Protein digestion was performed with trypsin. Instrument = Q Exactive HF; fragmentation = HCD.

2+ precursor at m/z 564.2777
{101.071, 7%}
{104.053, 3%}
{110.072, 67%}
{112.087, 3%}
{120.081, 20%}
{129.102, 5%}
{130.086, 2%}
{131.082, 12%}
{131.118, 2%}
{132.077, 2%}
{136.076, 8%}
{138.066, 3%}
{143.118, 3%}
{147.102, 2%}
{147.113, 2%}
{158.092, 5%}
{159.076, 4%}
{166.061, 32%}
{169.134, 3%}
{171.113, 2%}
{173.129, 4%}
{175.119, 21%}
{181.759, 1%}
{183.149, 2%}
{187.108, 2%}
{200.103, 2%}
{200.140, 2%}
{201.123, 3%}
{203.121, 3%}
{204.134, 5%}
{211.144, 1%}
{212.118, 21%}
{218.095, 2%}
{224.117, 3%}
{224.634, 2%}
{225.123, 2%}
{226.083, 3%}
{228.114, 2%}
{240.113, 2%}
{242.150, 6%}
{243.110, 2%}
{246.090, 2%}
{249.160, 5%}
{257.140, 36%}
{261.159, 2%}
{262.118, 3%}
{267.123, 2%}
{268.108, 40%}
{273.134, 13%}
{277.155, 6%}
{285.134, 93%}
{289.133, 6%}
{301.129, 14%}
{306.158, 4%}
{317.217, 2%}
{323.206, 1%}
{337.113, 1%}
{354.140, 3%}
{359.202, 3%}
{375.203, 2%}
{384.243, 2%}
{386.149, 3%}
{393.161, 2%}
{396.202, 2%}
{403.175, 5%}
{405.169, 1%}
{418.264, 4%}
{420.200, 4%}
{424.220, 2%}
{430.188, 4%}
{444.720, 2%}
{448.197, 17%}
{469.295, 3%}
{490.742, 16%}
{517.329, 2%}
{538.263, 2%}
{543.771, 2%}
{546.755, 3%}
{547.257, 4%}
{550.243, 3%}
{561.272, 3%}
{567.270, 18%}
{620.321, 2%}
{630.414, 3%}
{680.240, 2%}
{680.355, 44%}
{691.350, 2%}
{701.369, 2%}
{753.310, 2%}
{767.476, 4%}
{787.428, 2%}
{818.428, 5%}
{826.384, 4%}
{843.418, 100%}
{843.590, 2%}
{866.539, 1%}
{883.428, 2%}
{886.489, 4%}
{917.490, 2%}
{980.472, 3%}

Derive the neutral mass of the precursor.
The value is 1126.541 Da, the product of (m/z − 1.00728) and 2.

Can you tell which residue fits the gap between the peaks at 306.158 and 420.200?
The gap equals 114.042 and corresponds to asparagine (N), which has a residue mass of 114.043.

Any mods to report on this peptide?
No modification to report.

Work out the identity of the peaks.
175.119 (y1 +R); 306.158 (y2 +M); 420.200 (y3 +N); 567.270 (y4 +F); 680.355 (y5 +L); 843.418 (y6 +Y); 980.472 (y7 +H); 490.742 (y7^2); 285.134 (b2 +FH); 448.197 (b3 +Y); 158.092 (y1-17); 289.133 (y2-17); 403.175 (y3-17); 550.243 (y4-17); 826.384 (y6-17); 267.123 (b2-18); 430.188 (b3-18); 257.140 (a2); 218.095 (internal-NM-28); 246.090 (internal-NM); 249.160 (internal-YL-28); 261.159 (internal-LF); 262.118 (internal-FN); 273.134 (internal-HY-28); 277.155 (internal-YL); 301.129 (internal-HY); 375.203 (internal-LFN); 393.161 (internal-FNM); 424.220 (internal-YLF); 538.263 (internal-YLFN); 104.053 (Imm-M); 110.072 (Imm-H); 112.087 (Imm-R-17); 120.081 (Imm-F); 136.076 (Imm-Y)

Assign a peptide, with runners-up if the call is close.
1. FHYLFNMR (almost certain, 99%)

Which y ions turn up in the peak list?
y1, y2, y3, y4, y5, y6 and y7.

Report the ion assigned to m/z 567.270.
m/z 567.270 is assigned as y4, that is, the last 4 residues (FNMR), charge 1+.